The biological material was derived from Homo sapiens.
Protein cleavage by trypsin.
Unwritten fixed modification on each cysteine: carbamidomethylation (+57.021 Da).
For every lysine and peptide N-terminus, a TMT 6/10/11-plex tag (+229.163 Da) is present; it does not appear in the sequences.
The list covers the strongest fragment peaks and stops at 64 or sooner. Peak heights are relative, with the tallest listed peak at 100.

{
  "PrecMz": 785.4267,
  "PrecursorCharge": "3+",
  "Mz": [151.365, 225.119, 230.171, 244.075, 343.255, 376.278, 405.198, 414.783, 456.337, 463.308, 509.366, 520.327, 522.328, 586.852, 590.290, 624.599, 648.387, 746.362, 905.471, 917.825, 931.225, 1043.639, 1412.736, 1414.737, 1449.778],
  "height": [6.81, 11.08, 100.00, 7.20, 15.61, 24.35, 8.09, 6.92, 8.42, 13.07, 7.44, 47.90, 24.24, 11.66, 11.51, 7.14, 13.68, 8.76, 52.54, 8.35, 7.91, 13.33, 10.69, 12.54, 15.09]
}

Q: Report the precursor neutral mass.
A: 2353.258 Da, i.e. (m/z − 1.00728) × 3.

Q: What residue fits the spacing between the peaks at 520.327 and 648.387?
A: For a gap of 128.060, the match is glutamine (Q), with residue mass 128.059.

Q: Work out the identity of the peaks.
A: 376.278 y1, 463.308 y2, 520.327 y3, 648.387 y4, 905.471 y6, 343.255 b1, 456.337 b2, 1043.639 b5, 522.328 b5^2, 586.852 b6^2, 1449.778 b8, 230.171 cleaved tag

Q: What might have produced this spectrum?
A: LIKDDEYNPCQGSK
Certainty: 99%

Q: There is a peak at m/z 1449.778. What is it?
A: Ion b8 is the peak at m/z 1449.778: the first 8 residues (LIKDDEYN), charge 1+.

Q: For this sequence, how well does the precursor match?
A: Theoretical m/z 785.4258; mass error +1.1 ppm.

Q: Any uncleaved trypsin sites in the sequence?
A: 1 in total, after K3.